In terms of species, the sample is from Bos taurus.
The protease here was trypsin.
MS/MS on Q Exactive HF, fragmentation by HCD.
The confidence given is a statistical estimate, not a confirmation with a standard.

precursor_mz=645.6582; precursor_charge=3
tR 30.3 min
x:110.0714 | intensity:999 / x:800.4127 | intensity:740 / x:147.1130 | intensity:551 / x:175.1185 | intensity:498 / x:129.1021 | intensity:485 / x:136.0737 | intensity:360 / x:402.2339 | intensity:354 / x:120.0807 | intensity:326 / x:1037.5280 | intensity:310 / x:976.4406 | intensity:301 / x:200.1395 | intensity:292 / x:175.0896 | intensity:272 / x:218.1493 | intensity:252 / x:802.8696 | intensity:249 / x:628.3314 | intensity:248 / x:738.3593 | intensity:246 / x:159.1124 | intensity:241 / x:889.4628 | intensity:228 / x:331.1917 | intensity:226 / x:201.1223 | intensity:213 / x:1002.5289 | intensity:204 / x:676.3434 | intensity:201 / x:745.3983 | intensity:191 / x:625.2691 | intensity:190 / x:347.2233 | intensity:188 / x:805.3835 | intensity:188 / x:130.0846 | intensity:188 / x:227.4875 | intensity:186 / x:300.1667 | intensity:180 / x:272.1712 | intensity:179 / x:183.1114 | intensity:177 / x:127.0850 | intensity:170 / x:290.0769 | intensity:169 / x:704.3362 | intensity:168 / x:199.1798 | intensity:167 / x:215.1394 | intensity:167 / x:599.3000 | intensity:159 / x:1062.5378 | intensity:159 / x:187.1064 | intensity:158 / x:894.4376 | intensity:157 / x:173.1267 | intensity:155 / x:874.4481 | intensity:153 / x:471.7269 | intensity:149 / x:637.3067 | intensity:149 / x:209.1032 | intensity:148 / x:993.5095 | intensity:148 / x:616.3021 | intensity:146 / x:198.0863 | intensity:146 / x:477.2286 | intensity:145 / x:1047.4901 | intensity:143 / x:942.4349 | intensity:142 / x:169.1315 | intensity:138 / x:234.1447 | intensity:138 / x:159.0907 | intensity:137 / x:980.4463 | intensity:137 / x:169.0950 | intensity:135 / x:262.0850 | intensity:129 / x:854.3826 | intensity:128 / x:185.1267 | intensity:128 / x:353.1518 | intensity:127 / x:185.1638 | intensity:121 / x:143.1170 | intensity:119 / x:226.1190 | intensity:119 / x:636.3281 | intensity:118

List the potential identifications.
  AMGDHLIVGVHTDEEIAK: 0.99

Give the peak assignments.
110.0714 [imm(H)], 129.1021 [y1-H2O], 130.0846 [y1-NH3], 147.1130 [y1], 175.0896 [a2], 201.1223 [y2-NH3], 218.1493 [y2], 471.7269 [y8(2+)], 599.3000 [y11(2+)], 616.3021 [b12(2+)], 625.2691 [b6], 704.3362 [y6], 738.3593 [b7], 802.8696 [b15(2+)], 805.3835 [y7], 894.4376 [b9], 942.4349 [y8], 993.5095 [b10]

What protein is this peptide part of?
Ethanolamine-phosphate cytidylyltransferase (PCYT2, Q5EA75), residues 47 to 64.